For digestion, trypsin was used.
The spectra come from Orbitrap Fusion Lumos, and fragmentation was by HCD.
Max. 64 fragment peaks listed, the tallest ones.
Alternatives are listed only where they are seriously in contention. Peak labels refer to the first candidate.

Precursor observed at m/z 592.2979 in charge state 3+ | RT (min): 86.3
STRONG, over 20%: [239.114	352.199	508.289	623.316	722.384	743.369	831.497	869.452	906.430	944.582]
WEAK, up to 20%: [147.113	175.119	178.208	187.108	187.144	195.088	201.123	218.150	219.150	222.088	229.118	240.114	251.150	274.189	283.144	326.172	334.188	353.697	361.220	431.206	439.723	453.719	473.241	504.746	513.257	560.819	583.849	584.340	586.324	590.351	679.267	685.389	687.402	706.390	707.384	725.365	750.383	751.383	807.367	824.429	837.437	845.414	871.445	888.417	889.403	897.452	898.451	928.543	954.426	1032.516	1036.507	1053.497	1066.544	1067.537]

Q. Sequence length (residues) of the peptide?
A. It has 16 residues.

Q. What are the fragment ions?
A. 175.119 y1 +R, 274.189 y2 +V, 361.220 y3 +S, 508.289 y4 +F, 623.316 y5 +D, 722.384 y6 +V, 869.452 y7 +F, 1032.516 y8 +Y, 743.369 b8, 906.430 b9 +Y, 453.719 b9 2+, 1053.497 b10 +F, 725.365 b8-H2O, 888.417 b9-H2O, 889.403 b9-NH3, 187.108 internal SV

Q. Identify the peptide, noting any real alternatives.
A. VKGGEGTNYFVDFSVR
Assignment confidence: 99%
Likely interfering peptide: VELLHNPAFC(+57.02)SLATAK (3+), giving 147.113 y1, 218.150 y2, 229.118 b2, 590.351 y6, 706.390 b6, 750.383 y7, 897.452 y8